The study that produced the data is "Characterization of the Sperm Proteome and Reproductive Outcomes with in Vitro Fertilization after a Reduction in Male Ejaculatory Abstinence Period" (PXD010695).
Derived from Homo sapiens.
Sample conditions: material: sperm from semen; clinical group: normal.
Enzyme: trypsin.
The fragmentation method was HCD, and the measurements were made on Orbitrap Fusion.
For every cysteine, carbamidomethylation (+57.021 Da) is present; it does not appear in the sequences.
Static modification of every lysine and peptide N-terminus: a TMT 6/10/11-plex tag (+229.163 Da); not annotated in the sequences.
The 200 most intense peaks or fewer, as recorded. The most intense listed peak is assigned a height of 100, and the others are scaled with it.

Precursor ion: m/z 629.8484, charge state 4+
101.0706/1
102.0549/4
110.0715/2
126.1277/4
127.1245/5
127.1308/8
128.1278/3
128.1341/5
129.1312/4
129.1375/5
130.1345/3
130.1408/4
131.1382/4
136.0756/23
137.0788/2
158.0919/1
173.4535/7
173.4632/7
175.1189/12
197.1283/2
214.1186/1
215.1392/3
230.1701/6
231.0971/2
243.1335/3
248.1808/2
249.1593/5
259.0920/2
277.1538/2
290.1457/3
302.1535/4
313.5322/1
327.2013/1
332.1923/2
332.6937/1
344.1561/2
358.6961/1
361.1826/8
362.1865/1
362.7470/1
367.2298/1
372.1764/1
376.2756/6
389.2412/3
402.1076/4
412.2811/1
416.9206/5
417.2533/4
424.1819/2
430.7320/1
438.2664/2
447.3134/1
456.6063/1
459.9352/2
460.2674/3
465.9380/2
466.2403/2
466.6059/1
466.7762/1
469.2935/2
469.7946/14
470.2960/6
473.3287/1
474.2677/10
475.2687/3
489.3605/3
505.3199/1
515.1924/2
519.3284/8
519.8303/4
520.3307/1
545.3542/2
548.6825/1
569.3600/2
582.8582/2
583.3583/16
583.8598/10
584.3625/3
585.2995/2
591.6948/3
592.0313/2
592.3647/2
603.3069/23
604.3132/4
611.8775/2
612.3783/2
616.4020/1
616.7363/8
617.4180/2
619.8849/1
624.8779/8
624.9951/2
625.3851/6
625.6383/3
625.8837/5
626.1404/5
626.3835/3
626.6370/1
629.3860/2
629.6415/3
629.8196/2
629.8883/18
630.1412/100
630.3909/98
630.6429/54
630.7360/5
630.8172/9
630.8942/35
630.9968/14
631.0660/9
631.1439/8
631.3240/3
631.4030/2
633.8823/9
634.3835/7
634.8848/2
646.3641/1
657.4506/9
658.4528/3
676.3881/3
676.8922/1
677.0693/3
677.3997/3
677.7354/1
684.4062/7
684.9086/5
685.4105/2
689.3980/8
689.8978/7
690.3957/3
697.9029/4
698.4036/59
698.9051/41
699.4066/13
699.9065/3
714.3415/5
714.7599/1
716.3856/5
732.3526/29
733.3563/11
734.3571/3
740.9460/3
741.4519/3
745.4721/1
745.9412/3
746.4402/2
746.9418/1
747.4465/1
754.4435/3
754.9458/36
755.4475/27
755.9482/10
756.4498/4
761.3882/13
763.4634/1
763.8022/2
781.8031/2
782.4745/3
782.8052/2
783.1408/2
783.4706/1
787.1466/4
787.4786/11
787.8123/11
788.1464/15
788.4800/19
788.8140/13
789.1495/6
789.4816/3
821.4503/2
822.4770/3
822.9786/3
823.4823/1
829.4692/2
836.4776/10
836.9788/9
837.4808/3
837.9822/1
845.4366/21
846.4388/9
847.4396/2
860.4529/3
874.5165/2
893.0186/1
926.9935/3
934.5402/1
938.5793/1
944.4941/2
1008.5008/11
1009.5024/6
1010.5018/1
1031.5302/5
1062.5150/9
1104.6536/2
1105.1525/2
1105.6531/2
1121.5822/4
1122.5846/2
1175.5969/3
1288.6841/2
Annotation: Q immonium = 101.0706 | E immonium = 102.0549 | H immonium = 110.0715 | reporter ion = 126.1277 | reporter ion = 127.1245 | reporter ion = 127.1308 | reporter ion = 128.1278 | reporter ion = 128.1341 | reporter ion = 129.1312 | reporter ion = 129.1375 | reporter ion = 130.1345 | reporter ion = 130.1408 | reporter ion = 131.1382 | Y immonium = 136.0756 | Y immonium 13C = 137.0788 | y1-NH3 = 158.0919 | y1 = 175.1189 | internal EL-CO = 215.1392 | intact tag = 230.1701 | internal TE = 231.0971 | internal EL = 243.1335 | internal LY-CO = 249.1593 | internal EE = 259.0920 | internal LY = 277.1538 | y2 = 290.1457 | b4+++ = 313.5322 | y3-NH3 = 344.1561 | y3 = 361.1826 | y3 13C = 362.1865 | b2++ = 362.7470 | internal LEE = 372.1764 | b6+++ = 389.2412 | b3++ = 412.2811 | b8+++ = 465.9380 | b4++ = 469.7946 | b4++ 13C = 470.2960 | y4 = 474.2677 | y4 13C = 475.2687 | b5++ = 519.3284 | b5++ 13C = 519.8303 | b5++ 13C2 = 520.3307 | b6++ = 583.3583 | b6++ 13C = 583.8598 | b6++ 13C2 = 584.3625 | y5-H2O = 585.2995 | y5 = 603.3069 | y5 13C = 604.3132 | b7-H2O++ = 624.8779 | b7-H2O++ 13C = 625.3851 | b7-H2O++ 13C2 = 625.8837 | b7-H2O++ 13C3 = 626.3835 | b7++ = 633.8823 | b7++ 13C = 634.3835 | b7++ 13C2 = 634.8848 | b8-H2O++ = 689.3980 | b8-H2O++ 13C = 689.8978 | b8-H2O++ 13C2 = 690.3957 | b8++ = 698.4036 | b8++ 13C = 698.9051 | b8++ 13C2 = 699.4066 | b8++ 13C3 = 699.9065 | y6-H2O = 714.3415 | y6 = 732.3526 | y6 13C = 733.3563 | y6 13C2 = 734.3571 | b9-H2O++ = 745.9412 | b9-H2O++ 13C = 746.4402 | b9-H2O++ 13C2 = 746.9418 | b9-H2O++ 13C3 = 747.4465 | b9++ = 754.9458 | b9++ 13C = 755.4475 | b9++ 13C2 = 755.9482 | b9++ 13C3 = 756.4498 | b10++ = 836.4776 | b10++ 13C = 836.9788 | b10++ 13C2 = 837.4808 | b10++ 13C3 = 837.9822 | y7 = 845.4366 | y7 13C = 846.4388 | y7 13C2 = 847.4396 | b11++ = 893.0186 | b4 = 938.5793 | y8 = 1008.5008 | y8 13C = 1009.5024 | y8 13C2 = 1010.5018 | y9 = 1121.5822 | y9 13C = 1122.5846
Possible peptides:
1. KHVDVQTELYLEEIADR (high, 99%)
Bonds covered: 15 of 16
Taxon: Homo sapiens